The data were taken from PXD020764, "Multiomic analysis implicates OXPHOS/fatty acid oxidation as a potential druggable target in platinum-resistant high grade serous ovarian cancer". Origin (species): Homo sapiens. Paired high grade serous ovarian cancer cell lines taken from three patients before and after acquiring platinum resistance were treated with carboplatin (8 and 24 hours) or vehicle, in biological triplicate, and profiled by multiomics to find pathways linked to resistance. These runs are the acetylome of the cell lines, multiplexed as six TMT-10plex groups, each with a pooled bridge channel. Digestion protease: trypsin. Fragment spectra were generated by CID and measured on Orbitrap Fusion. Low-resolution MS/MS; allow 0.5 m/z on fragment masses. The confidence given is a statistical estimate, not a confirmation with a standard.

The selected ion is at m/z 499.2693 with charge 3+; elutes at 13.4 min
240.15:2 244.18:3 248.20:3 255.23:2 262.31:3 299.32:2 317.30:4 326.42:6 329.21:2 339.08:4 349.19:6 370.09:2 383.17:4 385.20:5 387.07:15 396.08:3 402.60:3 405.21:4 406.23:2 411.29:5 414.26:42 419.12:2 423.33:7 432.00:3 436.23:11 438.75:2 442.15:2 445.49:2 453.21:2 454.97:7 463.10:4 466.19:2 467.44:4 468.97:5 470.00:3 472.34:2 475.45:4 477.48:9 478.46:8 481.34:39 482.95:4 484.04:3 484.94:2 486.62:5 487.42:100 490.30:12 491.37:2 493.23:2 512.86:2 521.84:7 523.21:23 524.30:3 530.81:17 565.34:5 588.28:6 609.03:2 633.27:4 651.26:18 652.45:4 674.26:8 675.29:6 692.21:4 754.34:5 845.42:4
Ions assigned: 349.19 y3 +SSR, 436.23 y4 +S, 523.21 y5 +S, 651.26 y6 +Q, 411.29 y7++ +K[Acetyl], 414.26 b2 +[TMT6plex]-AL, 588.28 b4 +SS, 845.42 b6 +SK[Acetyl], 487.42 b7++ +Q, 530.81 b8++ +S, 524.30 y5 M+1, 652.45 y6 M+1
Proposed peptide: [TMT6plex]-ALSSSK[Acetyl]QSSSSR (very high, 99%)
PTMs: a TMT 6/10/11-plex tag on the N-terminus and acetylation on K6; Calculated mass: 1494.7841 Da; Precursor mass error: +1.3 ppm; Intensity explained: 49%; Bond coverage: 7 of 11; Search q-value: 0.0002; From protein: Activated RNA polymerase II transcriptional coactivator p15 (SUB1, P53999); Protein positions: 48-59